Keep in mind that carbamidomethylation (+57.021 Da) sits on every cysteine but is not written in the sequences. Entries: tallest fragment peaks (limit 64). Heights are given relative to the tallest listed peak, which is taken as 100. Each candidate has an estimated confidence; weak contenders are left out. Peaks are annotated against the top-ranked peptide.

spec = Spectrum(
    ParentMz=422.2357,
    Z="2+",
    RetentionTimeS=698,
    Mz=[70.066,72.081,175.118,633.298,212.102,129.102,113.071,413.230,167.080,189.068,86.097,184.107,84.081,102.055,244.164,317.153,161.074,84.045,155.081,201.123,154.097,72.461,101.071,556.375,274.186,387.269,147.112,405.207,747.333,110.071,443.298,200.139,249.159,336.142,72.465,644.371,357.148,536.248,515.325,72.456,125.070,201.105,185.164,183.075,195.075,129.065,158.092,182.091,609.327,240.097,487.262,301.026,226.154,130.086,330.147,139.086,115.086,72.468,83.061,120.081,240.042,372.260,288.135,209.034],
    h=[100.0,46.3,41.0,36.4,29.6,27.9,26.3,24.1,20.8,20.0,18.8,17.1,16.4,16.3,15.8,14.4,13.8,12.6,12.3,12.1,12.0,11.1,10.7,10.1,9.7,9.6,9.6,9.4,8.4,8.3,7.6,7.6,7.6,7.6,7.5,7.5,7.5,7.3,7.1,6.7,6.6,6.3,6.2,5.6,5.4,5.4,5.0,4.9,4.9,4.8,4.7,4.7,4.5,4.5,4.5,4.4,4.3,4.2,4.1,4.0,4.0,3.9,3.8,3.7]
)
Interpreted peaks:
175.118,y1
274.186,y2
387.269,y3
515.325,y4
644.371,y5
158.092,y1-NH3
182.091,b2-H2O
183.075,b2-NH3
101.071,a1
413.230,precursor-H2O(2+)
72.081,immonium V
84.045,immonium E-H2O
86.097,immonium L/I
102.055,immonium E
Peptide matches:
* QAEQLVR - secure
PTMs: none; Formula: C35H62N12O12; Calculated mass: 842.4610 Da; Mass error: -4.9 ppm; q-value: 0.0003; Organism: Nitrospira moscoviensis
Another precursor seems to contribute: GMVLAKPK [z=2] - y1 147.112, b2 189.068, y2 244.164, b3 288.135, y3 372.260, y4 443.298, y5 556.375

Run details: Origin (species): Nitrospira moscoviensis. Digestion of the proteins employed trypsin. Acquisition was done on Q Exactive.